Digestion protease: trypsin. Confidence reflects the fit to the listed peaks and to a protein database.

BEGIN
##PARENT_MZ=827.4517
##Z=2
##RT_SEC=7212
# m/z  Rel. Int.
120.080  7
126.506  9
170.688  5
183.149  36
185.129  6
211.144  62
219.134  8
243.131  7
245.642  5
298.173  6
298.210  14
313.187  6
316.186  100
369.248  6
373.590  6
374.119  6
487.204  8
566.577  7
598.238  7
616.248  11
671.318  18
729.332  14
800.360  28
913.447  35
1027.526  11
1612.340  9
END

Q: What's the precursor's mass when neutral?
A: 1652.889 Da, which is the difference m/z − 1.00728 multiplied by 2.

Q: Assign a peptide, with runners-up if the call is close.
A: IEDEEILAILAQPLS (0.98)

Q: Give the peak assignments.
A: 219.13 y2; 316.19 y3; 243.13 b2; 487.20 b4; 616.25 b5; 729.33 b6; 913.45 b8; 298.17 y3-H2O; 598.24 b5-H2O; 183.15 int(PL-CO); 185.13 int(LA); 211.14 int(PL); 298.21 int(ILA); 313.19 int(LAQ); 369.25 int(AILA); 374.12 int(EDE)

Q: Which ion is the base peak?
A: The ion y3 accounts for m/z 316.186: the last 3 residues (PLS), charge 1+.

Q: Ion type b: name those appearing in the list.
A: b2, b4, b5, b6 and b8.